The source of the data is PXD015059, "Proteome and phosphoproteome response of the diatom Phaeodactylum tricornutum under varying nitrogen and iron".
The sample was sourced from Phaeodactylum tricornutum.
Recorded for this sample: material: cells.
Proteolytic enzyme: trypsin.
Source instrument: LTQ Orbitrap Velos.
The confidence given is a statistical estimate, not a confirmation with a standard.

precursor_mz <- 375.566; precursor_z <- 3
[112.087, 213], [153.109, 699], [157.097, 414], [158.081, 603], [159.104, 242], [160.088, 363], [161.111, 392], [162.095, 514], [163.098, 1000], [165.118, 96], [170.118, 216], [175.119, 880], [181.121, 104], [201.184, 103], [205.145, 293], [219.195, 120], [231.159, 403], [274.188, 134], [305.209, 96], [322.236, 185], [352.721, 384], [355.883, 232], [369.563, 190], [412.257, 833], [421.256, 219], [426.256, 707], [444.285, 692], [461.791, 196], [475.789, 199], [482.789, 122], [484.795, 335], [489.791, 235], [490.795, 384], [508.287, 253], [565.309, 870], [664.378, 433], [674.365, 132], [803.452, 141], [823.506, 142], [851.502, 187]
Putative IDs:
* (+304.21)-RVGSFVR - 99%
Modified residues: an iTRAQ 8-plex tag on the N-terminus | Theoretical neutral mass: 1123.6769 Da | Intensity explained: 37% | Cleavages seen: 6 of 6 | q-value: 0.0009 | Protein match: PhoD-like phosphatase metallophosphatase domain-containing protein (PTTT1_LOCUS10708, A0A8J9S176) | Residues: 446-452 | Protein's organism: Phaeodactylum tricornutum | Measured neutral mass: 1123.676 Da | Residues whose order the peaks leave open: none
Explained peaks: imm. R-NH3 (112.087) | y1 (175.119) | b1++ (231.159) | y2 (274.188) | b4++ (352.721) | parent-H2O+++ (369.563) | y3 (421.256) | b5++ (426.256) | b6++ (475.789) | y4 (508.287) | y5 (565.309) | y6 (664.378) | a5 (823.506) | b5 (851.502)